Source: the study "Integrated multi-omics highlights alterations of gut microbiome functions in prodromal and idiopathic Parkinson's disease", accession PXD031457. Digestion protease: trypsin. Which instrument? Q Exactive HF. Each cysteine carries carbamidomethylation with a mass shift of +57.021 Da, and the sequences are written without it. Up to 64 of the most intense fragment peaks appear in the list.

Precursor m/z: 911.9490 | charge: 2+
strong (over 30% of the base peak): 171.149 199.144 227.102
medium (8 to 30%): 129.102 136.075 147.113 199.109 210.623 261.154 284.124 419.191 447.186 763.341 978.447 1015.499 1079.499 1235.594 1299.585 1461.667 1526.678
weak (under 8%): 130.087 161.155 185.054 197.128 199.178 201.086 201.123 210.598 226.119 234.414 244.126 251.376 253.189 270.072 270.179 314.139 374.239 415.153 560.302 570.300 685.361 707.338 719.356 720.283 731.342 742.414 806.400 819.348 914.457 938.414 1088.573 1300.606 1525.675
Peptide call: VVVPEGYTGDVM[+15.9949]GELNK
Confidence in the match: 0.99
Formula: C79H127N19O28S
Matched intensity: 80%
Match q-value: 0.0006
Precursor neutral mass: 1821.883 Da
Order not shown by the fragments: P4-E5, G6-Y7, G9-D10, G13-E14
Peak labels: 147.11 [y1], 261.15 [y2], 374.24 [y3], 560.30 [y5], 707.34 [y6], 806.40 [y7], 978.45 [y9], 1079.50 [y10], 1299.59 [y12], 1525.68 [y14], 763.34 [y14++], 199.14 [b2], 129.10 [y1-H2O], 130.09 [y1-NH3], 244.13 [y2-NH3], 742.41 [y7-CH4SO], 914.46 [y9-CH4SO], 1015.50 [y10-CH4SO], 1235.59 [y12-CH4SO], 1461.67 [y14-CH4SO], 731.34 [y14-CH4SO++], 171.15 [a2], 197.13 [internal-VP], 199.11 [internal-PE-CO], 227.10 [internal-PE], 284.12 [internal-PEG], 447.19 [internal-PEGY], 136.08 [immonium Y], 1300.61 [y12 13C], 1526.68 [y14 13C]